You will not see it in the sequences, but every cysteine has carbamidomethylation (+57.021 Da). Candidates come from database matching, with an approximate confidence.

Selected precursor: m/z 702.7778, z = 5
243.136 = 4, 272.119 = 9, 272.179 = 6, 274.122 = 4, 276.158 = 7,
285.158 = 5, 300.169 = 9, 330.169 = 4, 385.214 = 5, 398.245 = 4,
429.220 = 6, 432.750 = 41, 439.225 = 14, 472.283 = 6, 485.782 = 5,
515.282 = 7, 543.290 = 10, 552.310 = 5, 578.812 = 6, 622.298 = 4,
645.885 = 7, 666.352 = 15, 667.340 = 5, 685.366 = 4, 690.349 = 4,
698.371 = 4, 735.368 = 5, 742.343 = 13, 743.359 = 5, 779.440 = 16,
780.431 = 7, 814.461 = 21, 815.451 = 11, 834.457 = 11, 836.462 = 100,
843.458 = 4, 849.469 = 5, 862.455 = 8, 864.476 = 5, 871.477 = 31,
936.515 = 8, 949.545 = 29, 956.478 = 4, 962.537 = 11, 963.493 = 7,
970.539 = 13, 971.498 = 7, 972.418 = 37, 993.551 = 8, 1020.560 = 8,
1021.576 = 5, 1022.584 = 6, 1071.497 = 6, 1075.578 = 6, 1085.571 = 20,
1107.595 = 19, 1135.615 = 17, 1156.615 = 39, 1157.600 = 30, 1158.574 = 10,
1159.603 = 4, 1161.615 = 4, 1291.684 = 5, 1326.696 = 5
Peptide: no confident match
Precursor neutral mass: 3508.853 Da

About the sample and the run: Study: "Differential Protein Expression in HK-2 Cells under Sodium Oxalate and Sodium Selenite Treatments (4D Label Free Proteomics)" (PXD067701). Origin (species): Homo sapiens. The enzyme used for digestion was trypsin. Fragmentation by HCD; spectra measured on Q Exactive.